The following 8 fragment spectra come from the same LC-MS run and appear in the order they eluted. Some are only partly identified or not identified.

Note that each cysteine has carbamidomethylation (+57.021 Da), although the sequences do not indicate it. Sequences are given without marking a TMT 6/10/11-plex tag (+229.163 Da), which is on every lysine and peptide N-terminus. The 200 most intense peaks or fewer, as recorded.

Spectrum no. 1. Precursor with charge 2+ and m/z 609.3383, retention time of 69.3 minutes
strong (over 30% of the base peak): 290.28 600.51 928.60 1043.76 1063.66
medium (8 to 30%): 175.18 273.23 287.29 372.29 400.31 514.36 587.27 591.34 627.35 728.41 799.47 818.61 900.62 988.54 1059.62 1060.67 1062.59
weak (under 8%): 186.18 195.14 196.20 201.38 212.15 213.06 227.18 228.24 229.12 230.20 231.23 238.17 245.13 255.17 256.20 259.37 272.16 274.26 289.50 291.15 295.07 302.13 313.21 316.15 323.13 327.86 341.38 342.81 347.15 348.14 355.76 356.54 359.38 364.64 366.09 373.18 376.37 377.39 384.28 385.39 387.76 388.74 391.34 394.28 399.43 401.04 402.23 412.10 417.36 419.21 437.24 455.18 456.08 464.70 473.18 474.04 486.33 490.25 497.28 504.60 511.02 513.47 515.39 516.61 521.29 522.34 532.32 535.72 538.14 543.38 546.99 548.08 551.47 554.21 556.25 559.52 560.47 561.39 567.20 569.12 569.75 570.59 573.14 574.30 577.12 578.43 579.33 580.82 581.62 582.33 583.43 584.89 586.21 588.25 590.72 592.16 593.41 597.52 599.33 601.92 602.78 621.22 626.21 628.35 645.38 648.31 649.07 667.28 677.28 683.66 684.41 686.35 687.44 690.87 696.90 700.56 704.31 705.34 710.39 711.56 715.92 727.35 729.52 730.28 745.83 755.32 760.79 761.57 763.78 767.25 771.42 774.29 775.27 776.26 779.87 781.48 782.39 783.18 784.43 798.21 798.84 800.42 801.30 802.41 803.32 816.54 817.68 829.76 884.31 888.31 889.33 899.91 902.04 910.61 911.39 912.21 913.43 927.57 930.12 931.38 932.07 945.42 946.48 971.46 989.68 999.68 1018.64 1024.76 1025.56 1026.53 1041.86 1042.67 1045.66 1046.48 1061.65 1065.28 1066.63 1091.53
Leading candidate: GINLTAEDR
Confidence: very strong
Explained intensity: 61%
Bond coverage: 8 of 8
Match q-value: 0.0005
Observed mass: 1216.662 Da
Peaks accounted for: 175.18 y1; 273.23 y2-17; 287.29 b1; 290.28 y2; 372.29 a2; 400.31 b2; 402.23 y3-17; 473.18 y4-17; 474.04 y4-17 13C; 490.25 y4; 514.36 b3; 515.39 b3 13C; 574.30 y5-17; 591.34 y5; 592.16 y5 13C; 600.51 prec-18^2; 627.35 b4; 628.35 b4 13C; 700.56 a5; 704.31 y6; 705.34 y6 13C; 710.39 b5-18; 711.56 b5-18 13C; 728.41 b5; 729.52 b5 13C; 781.48 b6-18; 782.39 b6-18 13C; 799.47 b6; 800.42 b6 13C; 818.61 y7; 900.62 a7; 928.60 b7; 1043.76 b8

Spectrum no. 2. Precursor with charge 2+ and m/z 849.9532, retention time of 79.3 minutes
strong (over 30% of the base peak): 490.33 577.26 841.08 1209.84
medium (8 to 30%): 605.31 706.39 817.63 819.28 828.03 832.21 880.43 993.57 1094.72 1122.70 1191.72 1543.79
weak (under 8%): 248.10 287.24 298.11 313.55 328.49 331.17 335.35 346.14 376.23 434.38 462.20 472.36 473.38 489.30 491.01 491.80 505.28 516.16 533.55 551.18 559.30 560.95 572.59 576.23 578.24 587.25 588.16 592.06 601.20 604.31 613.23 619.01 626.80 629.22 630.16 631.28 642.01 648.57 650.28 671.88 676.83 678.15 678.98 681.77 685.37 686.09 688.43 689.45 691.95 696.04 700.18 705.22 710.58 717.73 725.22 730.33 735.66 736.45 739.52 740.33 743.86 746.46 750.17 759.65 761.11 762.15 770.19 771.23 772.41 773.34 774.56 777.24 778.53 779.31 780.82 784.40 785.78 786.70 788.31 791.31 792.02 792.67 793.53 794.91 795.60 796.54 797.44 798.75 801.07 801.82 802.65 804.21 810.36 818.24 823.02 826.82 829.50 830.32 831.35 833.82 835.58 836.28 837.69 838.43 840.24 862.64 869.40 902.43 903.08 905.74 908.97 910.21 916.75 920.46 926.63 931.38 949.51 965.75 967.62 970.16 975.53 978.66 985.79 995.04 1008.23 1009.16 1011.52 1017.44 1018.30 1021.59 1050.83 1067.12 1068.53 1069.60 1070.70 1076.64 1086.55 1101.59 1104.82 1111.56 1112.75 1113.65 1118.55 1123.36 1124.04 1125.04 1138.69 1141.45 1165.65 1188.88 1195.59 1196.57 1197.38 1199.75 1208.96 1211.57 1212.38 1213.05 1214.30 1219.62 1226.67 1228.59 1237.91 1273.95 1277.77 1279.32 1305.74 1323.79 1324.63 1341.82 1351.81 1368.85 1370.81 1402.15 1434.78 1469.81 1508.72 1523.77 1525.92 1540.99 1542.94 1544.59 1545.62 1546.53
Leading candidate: TMDTTTLTN[Deamidated]NK
Confidence: very strong
Explained intensity: 42%
Bond coverage: 10 of 10
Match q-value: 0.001
Observed mass: 1697.892 Da
Peaks accounted for: 331.17 b1; 376.23 y1; 434.38 a2; 462.20 b2; 472.36 y2-18; 473.38 y2-17; 490.33 y2; 559.30 b3-18; 577.26 b3; 578.24 b3 13C; 605.31 y3; 706.39 y4; 779.31 b5; 841.08 prec-18^2; 880.43 b6; 920.46 y6; 975.53 b7-18; 993.57 b7; 1021.59 y7; 1076.64 b8-18; 1094.72 b8; 1122.70 y8; 1191.72 b9-18

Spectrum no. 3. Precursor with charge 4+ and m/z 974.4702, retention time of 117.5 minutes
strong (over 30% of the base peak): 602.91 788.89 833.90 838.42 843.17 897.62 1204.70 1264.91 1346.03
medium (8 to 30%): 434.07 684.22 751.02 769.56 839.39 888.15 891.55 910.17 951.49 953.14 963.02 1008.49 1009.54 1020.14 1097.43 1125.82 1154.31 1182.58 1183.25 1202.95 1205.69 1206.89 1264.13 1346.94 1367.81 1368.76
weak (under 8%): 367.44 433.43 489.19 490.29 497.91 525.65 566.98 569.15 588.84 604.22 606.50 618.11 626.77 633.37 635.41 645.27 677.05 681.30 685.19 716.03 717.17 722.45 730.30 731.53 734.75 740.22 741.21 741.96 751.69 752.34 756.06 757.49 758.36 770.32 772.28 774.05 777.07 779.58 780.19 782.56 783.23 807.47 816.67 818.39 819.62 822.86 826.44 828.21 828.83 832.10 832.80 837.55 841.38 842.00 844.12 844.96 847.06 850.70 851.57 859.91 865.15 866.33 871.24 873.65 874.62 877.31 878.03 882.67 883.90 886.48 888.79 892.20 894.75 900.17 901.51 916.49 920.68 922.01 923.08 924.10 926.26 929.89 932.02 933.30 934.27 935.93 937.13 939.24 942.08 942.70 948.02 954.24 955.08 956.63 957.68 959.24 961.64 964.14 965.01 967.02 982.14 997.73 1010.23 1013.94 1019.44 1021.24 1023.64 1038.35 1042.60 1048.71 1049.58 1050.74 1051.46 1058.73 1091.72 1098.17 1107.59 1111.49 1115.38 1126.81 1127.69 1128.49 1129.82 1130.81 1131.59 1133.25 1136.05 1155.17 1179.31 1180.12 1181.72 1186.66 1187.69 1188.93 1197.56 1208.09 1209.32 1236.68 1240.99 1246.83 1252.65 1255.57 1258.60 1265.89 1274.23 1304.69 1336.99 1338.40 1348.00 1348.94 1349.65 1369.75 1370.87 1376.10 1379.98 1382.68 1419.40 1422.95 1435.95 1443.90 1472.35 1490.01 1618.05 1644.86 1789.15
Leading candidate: GEHVVDLASDQTSLHNPYGGGYYPVGLSFDEANR with an M+1 precursor
Confidence: very strong
Explained intensity: 48%
Bond coverage: 16 of 33
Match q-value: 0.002
Observed mass: 3893.852 Da (M+1 peak)
Peaks accounted for: 434.07 b6^2; 489.19 y4; 602.91 y11^2; 604.22 y5; 684.22 y12^2; 788.89 b21^3; 838.42 y7; 839.39 y7 13C; 843.17 b22^3; 897.62 b23^3; 910.17 b15^2; 951.49 y8; 963.02 b25^3; 1008.49 y9; 1009.54 y9 13C; 1097.43 b18^2; 1107.59 y10; 1125.82 b19^2; 1154.31 b20^2; 1182.58 b21^2; 1202.95 b32^3; 1204.70 y11; 1205.69 y11 13C; 1252.65 b10; 1264.13 b22^2; 1346.03 b23^2; 1367.81 y12; 1368.76 y12 13C; 1644.86 y15

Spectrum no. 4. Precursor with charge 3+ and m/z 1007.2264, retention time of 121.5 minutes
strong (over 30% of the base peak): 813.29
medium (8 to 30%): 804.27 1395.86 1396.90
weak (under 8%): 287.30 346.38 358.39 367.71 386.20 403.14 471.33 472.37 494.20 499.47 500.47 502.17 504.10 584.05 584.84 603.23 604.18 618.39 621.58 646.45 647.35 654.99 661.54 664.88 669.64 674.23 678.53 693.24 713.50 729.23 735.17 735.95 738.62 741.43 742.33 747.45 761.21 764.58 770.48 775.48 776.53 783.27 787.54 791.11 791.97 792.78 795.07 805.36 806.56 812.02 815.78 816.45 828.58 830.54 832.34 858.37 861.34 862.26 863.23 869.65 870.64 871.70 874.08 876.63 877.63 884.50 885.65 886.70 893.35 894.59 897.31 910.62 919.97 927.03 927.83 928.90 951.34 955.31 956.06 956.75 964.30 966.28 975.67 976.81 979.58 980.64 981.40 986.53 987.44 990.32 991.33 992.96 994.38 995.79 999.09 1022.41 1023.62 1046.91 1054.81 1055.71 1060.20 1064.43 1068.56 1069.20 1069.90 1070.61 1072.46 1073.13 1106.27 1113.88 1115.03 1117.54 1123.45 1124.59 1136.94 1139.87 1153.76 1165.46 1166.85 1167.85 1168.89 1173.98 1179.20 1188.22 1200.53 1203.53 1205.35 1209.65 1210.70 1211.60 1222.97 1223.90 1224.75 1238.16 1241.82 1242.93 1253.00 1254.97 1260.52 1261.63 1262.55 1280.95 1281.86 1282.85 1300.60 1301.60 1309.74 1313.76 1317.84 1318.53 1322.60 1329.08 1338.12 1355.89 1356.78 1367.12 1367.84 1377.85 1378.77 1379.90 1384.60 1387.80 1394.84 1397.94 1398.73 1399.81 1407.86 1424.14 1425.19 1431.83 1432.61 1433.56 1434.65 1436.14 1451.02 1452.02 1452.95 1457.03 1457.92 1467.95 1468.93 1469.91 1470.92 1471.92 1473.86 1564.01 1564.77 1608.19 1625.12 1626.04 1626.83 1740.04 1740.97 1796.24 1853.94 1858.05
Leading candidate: GVIFETQYIDPATNKPLATVGGGGR
Confidence: very strong
Explained intensity: 63%
Bond coverage: 8 of 24
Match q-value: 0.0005
Observed mass: 3018.657 Da
Peaks accounted for: 499.47 b3; 500.47 b3 13C; 729.23 y13^2; 775.48 b5; 776.53 b5 13C; 804.27 y15-18^2; 813.29 y15^2; 870.64 y16^2; 884.50 y10; 885.65 y10 13C; 1123.45 y20^2; 1167.85 b8; 1168.89 b8 13C; 1209.65 b18^2; 1261.63 y22^2; 1280.95 b9; 1281.86 b9 13C; 1395.86 b10; 1396.90 b10 13C

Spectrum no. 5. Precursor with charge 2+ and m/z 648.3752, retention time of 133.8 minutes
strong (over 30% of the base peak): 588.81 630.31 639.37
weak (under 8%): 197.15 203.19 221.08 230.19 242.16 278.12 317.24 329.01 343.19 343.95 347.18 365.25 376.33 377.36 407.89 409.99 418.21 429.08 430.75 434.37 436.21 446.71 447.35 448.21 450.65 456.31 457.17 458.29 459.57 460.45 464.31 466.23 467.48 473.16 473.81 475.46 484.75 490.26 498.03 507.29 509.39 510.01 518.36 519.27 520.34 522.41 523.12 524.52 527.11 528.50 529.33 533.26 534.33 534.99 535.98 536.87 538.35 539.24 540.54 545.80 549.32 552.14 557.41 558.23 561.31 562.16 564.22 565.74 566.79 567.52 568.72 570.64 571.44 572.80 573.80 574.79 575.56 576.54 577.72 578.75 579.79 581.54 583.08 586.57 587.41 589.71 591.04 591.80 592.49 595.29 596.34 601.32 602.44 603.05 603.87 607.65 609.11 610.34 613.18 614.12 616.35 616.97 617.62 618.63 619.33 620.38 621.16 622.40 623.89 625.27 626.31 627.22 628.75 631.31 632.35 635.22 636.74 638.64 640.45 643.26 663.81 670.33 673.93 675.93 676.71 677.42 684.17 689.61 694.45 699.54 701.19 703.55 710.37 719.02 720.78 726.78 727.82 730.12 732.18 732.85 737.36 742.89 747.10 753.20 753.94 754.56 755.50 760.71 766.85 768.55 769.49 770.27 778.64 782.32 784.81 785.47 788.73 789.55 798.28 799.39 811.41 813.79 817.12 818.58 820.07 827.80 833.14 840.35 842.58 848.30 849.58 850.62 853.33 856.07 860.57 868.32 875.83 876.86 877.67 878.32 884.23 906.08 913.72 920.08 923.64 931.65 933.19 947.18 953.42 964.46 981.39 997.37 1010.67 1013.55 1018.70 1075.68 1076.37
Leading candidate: LLYLGAASGTT
Confidence: very strong
Explained intensity: 35%
Bond coverage: 5 of 10
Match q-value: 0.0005
Observed mass: 1294.736 Da
Peaks accounted for: 365.25 y4; 436.21 y5; 619.33 b3; 620.38 b3 13C; 639.37 prec-18^2; 860.57 b6; 931.65 b7; 1018.70 b8; 1075.68 b9

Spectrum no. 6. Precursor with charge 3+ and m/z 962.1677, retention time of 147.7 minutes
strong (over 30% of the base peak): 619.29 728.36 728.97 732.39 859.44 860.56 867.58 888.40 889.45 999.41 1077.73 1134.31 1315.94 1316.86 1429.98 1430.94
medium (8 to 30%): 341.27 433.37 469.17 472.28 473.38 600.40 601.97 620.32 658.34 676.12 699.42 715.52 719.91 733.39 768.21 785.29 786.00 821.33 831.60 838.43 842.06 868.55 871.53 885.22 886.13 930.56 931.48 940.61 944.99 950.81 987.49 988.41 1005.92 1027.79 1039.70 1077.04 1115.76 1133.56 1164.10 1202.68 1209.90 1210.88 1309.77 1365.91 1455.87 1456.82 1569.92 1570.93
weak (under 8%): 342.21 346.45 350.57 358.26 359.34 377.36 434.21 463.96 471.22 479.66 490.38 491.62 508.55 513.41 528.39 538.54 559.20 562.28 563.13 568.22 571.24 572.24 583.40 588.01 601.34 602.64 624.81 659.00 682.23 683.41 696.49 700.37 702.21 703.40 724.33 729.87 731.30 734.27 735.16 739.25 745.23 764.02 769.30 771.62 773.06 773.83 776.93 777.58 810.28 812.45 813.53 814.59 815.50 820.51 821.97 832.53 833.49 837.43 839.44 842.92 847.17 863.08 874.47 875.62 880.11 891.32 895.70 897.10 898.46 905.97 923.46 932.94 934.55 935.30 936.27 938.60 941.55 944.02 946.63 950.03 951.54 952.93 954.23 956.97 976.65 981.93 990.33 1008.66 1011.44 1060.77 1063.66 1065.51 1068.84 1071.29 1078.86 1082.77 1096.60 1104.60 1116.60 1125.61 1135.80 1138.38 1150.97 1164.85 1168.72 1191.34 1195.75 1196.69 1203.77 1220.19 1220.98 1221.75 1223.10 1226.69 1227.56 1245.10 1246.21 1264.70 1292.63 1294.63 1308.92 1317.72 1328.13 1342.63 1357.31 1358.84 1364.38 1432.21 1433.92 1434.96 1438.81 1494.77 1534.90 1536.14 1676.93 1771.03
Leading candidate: QLEVCVPFLNPNEQVGVIGESGNR
Confidence: very strong
Explained intensity: 48%
Bond coverage: 16 of 23
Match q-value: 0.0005
Observed mass: 2883.481 Da
Peaks accounted for: 358.26 b1; 433.37 y4; 434.21 y4 13C; 562.28 y5; 563.13 y5 13C; 600.40 b3; 619.29 y6; 620.32 y6 13C; 699.42 b4; 700.37 b4 13C; 715.52 b10^2 or y7-17; 728.36 y14^2; 732.39 y7; 733.39 y7 13C; 785.29 y15^2; 821.33 b12^2; 831.60 y8; 832.53 y8 13C; 842.06 y16^2; 859.44 b5; 860.56 b5 13C; 871.53 y9-17; 888.40 y9; 889.45 y9 13C; 930.56 a6; 940.61 b6-18 or b14-18^2; 987.49 y10; 988.41 y10 13C; 999.41 b15^2; 1027.79 b16^2; 1077.04 b17^2; 1115.76 y11; 1116.60 y11 13C; 1133.56 b18^2; 1202.68 b8; 1203.77 b8 13C; 1315.94 b9; 1316.86 b9 13C; 1429.98 b10; 1430.94 b10 13C; 1455.87 y14; 1569.92 y15; 1570.93 y15 13C

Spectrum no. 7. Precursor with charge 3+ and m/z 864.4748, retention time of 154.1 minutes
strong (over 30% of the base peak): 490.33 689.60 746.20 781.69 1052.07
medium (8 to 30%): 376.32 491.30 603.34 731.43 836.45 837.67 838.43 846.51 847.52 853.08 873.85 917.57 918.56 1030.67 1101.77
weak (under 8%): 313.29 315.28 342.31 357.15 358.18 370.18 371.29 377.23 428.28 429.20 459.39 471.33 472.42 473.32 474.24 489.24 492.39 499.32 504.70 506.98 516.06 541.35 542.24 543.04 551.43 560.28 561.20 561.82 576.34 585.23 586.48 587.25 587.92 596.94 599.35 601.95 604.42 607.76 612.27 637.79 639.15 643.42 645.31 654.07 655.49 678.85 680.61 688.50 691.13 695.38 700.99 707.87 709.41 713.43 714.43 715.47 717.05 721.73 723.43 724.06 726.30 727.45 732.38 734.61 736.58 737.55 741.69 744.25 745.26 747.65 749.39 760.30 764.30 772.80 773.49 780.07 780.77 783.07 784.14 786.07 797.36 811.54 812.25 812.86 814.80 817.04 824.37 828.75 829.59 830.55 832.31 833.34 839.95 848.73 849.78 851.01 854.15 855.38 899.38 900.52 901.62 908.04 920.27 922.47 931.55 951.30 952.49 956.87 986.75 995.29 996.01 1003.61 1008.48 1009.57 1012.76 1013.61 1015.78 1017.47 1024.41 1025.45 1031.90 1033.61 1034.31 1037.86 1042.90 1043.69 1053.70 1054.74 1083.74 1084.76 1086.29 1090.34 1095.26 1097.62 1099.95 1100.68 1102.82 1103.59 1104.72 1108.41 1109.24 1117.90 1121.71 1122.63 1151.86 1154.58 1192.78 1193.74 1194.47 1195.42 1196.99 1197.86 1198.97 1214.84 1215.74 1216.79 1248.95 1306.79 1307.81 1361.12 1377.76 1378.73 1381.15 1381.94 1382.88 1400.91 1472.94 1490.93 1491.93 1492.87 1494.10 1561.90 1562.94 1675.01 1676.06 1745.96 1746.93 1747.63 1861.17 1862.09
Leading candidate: QSDYIN[Deamidated]GLANAIALADQLNK
Confidence: very strong
Explained intensity: 59%
Bond coverage: 16 of 19
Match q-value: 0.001
Observed mass: 2590.403 Da
Peaks accounted for: 376.32 y1; 377.23 y1 13C; 472.42 y2-18; 473.32 y2-17; 474.24 y2-17 13C; 490.33 y2; 491.30 y2 13C; 551.43 y8^2; 560.28 b3; 586.48 y3-17; 603.34 y3; 604.42 y3 13C; 654.07 b10^2; 689.60 b11^2; 714.43 y4-17; 715.47 y4-17 13C; 723.43 b4; 731.43 y4; 746.20 b12^2; 781.69 b13^2; 836.45 b5; 838.43 b14^2; 846.51 y5; 847.52 y5 13C; 873.85 b15^2; 900.52 y6-17; 901.62 y6-17 13C; 917.57 y6; 918.56 y6 13C; 1008.48 b7; 1009.57 b7 13C; 1013.61 y7-17; 1030.67 y7; 1083.74 y8-18; 1101.77 y8; 1102.82 y8 13C; 1121.71 b8; 1122.63 b8 13C; 1192.78 b9; 1193.74 b9 13C; 1377.76 b11; 1378.73 b11 13C; 1490.93 b12; 1491.93 b12 13C; 1561.90 b13

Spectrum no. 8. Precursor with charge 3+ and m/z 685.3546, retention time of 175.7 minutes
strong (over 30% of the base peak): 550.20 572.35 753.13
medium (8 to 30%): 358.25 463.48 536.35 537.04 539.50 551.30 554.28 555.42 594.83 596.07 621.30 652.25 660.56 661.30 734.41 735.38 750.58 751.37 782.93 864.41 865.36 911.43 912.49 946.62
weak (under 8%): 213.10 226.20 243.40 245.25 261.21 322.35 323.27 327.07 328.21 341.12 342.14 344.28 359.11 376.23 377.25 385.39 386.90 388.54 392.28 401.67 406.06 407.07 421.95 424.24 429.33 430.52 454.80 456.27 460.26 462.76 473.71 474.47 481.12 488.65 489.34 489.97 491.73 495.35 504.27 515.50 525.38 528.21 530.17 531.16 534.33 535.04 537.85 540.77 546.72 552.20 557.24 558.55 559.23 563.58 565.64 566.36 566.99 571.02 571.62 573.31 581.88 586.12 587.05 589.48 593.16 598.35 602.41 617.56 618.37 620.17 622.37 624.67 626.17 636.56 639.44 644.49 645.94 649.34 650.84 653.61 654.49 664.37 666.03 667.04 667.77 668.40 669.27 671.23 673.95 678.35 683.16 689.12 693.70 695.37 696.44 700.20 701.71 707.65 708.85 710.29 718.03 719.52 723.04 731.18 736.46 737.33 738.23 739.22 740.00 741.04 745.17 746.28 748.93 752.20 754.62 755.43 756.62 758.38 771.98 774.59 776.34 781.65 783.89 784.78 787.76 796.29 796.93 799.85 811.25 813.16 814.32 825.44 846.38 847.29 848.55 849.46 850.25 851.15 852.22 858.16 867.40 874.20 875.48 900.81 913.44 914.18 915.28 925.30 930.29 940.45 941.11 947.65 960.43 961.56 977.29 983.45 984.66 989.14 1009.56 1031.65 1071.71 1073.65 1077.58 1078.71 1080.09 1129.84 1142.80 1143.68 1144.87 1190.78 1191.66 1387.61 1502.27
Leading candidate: FMILPDMLQ[Deamidated]NAPMFR
Confidence: weak
Not ruled out: FMILPDMLQN[Deamidated]APMFR, very weak
Too few site-determining ions to place the modification firmly.
Observed mass: 2053.042 Da
Peaks accounted for (best match): 539.50 b7^2; 550.20 y4; 551.30 y4 13C; 596.07 b8^2; 621.30 y5 or b3; 652.25 y11-17^2 or y11-18^2; 660.56 b9^2; 661.30 y11^2; 734.41 b4; 735.38 y6; 736.46 y6 13C; 753.13 b11^2; 864.41 y7; 940.45 b14^2; 946.62 b6; 947.65 b6 13C; 1077.58 b7; 1078.71 b7 13C

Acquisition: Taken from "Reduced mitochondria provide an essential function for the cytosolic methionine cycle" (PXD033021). Sample: Paratrimastix pyriformis. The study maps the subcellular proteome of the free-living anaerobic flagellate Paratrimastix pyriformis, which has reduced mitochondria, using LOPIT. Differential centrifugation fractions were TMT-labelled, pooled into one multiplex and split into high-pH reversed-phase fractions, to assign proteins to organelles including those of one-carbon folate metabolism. The sample: material: cells; tmt channels: differential centrifugation subcellular fractions (LOPIT). The protease here was trypsin. The peptide ions were fragmented by CID; the mass spectrometer was Orbitrap Fusion. The fragment scans are low resolution (about ±0.5 m/z).